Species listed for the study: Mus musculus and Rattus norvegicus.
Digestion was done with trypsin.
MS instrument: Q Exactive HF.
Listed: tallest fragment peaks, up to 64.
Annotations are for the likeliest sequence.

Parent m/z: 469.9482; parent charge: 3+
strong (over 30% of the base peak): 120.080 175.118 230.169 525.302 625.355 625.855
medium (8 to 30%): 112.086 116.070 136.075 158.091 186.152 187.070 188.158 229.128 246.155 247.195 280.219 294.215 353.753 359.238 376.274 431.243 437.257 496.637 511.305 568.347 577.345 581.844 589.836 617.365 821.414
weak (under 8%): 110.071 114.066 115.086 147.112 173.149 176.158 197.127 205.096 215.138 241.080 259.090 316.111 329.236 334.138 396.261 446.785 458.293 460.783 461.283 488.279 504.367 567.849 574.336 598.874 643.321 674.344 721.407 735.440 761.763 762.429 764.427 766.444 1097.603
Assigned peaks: y1 at 175.118, y2 at 246.155, y3 at 359.238, y4 at 488.279, y6 at 674.344, y7 at 821.414, b1^2 at 294.215, b3^2 at 396.261, b4^2 at 460.783, b5^2 at 525.302, b6^2 at 581.844, b7^2 at 617.365, y1-17 at 158.091, y2-17 at 229.128, internal GEE at 316.111, internal FGE at 334.138, Imm-R-17 at 112.086, Imm-F at 120.080, intact tag at 230.169, b4^2 M+1 at 461.283
Proposed peptide: (tmt)-K(tmt)FGEEIAR [almost certain, 99%]
Molecular formula: C58[13C]8H108N14[15N]2O17; Calculated mass: 1406.8287 Da; Precursor mass error: -4.2 ppm; Bond coverage: 7 of 7; Observed mass: 1406.823 Da; Order not shown by the fragments: none